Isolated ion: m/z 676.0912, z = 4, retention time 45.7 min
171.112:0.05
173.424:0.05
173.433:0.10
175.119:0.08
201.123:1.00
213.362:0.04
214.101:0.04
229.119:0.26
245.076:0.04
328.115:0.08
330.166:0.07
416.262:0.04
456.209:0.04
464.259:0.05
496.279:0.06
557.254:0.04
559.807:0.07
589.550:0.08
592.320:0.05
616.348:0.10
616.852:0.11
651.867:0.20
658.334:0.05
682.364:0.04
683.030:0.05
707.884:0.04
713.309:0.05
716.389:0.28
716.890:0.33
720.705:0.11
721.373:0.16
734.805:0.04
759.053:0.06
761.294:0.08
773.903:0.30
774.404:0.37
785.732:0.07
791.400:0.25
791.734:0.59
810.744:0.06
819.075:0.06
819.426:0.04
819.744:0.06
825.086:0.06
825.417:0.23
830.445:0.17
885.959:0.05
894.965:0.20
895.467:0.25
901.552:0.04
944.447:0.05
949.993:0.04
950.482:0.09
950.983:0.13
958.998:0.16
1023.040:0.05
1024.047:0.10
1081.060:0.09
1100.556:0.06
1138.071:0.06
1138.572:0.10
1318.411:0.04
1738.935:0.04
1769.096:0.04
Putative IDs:
1) DITPDDKQELDEALQREIQAAFR 0.99
Formula: C115H185N33O42 | Theoretical neutral mass: 2700.3355 Da | Share of listed intensity explained: 76% | Backbone bonds with an ion: 16 of 22 | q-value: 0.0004 | Observed mass: 2700.336 Da
Ions assigned: 175.12 y1, 201.12 a2, 229.12 b2, 245.08 int DE, 328.12 int PDD, 330.17 b3, 456.21 int PDDK, 464.26 y4, 559.81 y9++, 592.32 y5, 616.35 y10++, 616.85 y10++ M+1, 651.87 y11++, 682.36 y17+++, 713.31 int PDDKQE, 716.39 y12++, 716.89 y12++ M+1, 720.71 y18+++, 759.05 y19+++, 773.90 y13++, 774.40 y13++ M+1, 791.40 y20+++, 791.73 y20+++ M+1, 825.09 y21+++, 830.45 y14++, 885.96 y15-H2O++, 894.97 y15++, 895.47 y15++ M+1, 949.99 y16-H2O++, 950.48 y16-NH3++, 950.98 y16-NH3++ M+1, 959.00 y16++, 1023.04 y17++, 1138.07 y19++, 1138.57 y19++ M+1

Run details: Peptides were produced with trypsin as the protease. Instrument used: Orbitrap Fusion. Fragmentation used: HCD.